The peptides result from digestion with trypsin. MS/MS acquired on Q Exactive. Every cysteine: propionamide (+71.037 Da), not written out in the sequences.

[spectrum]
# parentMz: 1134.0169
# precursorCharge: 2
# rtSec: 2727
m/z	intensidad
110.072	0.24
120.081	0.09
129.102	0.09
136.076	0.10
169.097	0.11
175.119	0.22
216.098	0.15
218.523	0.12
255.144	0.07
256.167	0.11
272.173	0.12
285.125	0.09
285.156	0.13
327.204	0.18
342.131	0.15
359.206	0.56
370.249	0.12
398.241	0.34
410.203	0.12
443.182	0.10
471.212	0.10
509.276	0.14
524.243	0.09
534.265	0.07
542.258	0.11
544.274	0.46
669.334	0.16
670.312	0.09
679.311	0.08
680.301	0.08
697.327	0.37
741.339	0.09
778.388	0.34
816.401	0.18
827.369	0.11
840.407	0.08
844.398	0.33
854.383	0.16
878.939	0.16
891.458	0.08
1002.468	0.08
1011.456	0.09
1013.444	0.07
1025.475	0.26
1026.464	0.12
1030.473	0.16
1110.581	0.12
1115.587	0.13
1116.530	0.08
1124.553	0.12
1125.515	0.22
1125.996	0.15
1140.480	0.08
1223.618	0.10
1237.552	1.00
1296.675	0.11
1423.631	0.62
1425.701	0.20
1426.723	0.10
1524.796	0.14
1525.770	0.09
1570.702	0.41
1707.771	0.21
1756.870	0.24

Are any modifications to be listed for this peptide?
Negative.

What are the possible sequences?
NTGTSVHFWPDEQFFDSPR
Est. probability: 99%

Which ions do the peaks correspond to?
110.07 H immonium, 120.08 F immonium, 175.12 y1, 216.10 b2, 255.14 y2-17, 272.17 y2, 342.13 PDE internal, 359.21 y3, 471.21 HFW internal, 542.26 b6-18, 669.33 a7, 679.31 b7-18, 680.30 b7-17, 697.33 b7, 816.40 a8, 827.37 b8-17, 844.40 b8, 854.38 y13^2, 1013.44 b9-17, 1025.48 y8, 1026.46 y17^2, 1030.47 b9, 1237.55 y10, 1423.63 y11, 1570.70 y12, 1707.77 y13

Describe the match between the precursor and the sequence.
The theoretical value, m/z 1134.0112, yields a relative error of +5.0 ppm.

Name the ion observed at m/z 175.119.
mz=175.119; ion=y1; description=the last residue (R), charge 1+

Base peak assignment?
The m/z 1237.552 peak is y10, meaning the last 10 residues (PDEQFFDSPR), charge 1+.

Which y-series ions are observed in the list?
y1, y2, y3, y8, y10, y11, y12, y13 and y17.